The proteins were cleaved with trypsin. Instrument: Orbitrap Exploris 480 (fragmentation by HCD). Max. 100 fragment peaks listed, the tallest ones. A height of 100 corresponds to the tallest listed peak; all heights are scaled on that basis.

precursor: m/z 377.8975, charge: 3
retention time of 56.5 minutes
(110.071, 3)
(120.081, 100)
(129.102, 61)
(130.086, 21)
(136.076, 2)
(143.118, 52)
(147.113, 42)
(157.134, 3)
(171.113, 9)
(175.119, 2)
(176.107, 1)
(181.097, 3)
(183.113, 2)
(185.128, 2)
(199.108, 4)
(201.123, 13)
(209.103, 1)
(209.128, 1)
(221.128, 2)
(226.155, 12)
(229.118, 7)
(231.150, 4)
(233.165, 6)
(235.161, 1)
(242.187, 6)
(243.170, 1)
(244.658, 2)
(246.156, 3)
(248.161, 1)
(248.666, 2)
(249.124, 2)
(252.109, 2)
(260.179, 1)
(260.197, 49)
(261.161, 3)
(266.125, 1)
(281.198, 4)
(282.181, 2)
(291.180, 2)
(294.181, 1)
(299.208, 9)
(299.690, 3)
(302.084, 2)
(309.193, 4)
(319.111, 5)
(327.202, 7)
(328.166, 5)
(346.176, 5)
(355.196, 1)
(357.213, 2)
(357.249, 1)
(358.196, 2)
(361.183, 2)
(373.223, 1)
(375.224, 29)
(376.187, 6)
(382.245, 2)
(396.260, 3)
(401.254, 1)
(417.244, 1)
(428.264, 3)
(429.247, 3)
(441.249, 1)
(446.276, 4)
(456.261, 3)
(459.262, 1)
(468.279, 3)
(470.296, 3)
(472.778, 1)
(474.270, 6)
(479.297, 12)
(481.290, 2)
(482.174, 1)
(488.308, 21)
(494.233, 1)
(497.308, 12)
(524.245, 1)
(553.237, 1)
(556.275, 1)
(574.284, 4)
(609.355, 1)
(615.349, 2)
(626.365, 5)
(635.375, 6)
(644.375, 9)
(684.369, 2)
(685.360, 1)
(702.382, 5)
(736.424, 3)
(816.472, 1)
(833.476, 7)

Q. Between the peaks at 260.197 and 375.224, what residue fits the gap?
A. Delta = 115.027; match: aspartate (D) (residue mass 115.027).

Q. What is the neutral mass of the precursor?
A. Applying (m/z − 1.00728) × 3 yields 1130.671 Da.

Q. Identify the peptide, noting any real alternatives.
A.
1) GIKPTFIDLK 0.99

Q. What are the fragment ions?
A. 120.08: imm(F); 129.10: y1-H2O+; 130.09: y1-NH3+; 143.12: a2+; 147.11: y1+; 171.11: b2+; 181.10: int. PT-H2O; 199.11: int. PT; 201.12: int. ID-CO; 221.13: int. TF-CO; 226.16: int. KP; 229.12: int. ID; 233.17: int. FI-CO; 242.19: y2-H2O+; 243.17: y2-NH3+; 244.66: y4++; 249.12: int. TF; 260.20: y2+; 261.16: int. FI; 281.20: b3-H2O+; 282.18: b3-NH3+; 299.21: b3+; 309.19: int. KPT-H2O; 327.20: int. KPT; 328.17: int. PTF-H2O; 346.18: int. PTF; 357.21: y3-H2O+; 358.20: y3-NH3+; 375.22: y3+; 376.19: int. FID; 396.26: b4+; 417.24: y7++; 459.26: int. PTFI; 470.30: y4-H2O+; 472.78: y8-NH3++; 474.27: int. KPTF; 479.30: b5-H2O+; 481.29: y8++; 488.31: y4+; 497.31: b5+; 574.28: int. PTFID; 626.37: b6-H2O+; 635.38: y5+; 644.38: b6+; 736.42: y6+; 833.48: y7+

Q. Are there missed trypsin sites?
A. No missed cleavages.

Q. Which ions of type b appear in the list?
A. b2, b3, b4, b5 and b6.

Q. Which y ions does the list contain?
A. y1, y2, y3, y4, y5, y6, y7 and y8.